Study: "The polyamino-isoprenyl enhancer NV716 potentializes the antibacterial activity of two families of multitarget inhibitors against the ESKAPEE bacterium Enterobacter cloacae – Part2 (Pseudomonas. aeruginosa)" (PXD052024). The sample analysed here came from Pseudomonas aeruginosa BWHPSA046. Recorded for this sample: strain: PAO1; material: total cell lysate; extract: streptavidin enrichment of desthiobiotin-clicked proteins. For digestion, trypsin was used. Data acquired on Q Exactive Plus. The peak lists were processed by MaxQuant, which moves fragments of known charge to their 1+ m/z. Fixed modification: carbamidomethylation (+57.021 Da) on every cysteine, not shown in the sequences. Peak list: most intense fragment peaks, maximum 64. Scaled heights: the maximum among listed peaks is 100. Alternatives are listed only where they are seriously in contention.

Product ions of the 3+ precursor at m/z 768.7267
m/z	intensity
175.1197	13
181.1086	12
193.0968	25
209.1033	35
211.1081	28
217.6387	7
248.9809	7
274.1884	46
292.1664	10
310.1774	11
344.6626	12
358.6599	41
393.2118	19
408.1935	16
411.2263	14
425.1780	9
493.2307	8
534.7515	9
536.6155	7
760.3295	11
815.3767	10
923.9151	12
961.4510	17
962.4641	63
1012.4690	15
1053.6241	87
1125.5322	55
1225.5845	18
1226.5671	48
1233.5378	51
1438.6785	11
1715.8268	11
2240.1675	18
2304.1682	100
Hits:
1) HASEPGHVSTTM[+15.9949]PGNIVDVLVK (prob. 90%)
Modified residues: oxidation on M12; Calculated mass: 2303.1580 Da; Bond coverage: 7 of 21; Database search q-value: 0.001; Residues whose order the peaks leave open: H1-A2, S3-E4, P5-H7, S9-M12, P13-N15, I16-D18, V19-K22
Assignments: 181.1086: a2, 209.1033: b2, 358.6599: b7(2+), 408.1935: b8(2+), 425.1780: b4, 493.2307: b10-H2O(2+), 760.3295: b15(2+), 815.3767: b8, 923.9151: b18(2+), 1053.6241: y10, 1233.5378: b12-H2O, 2304.1682: p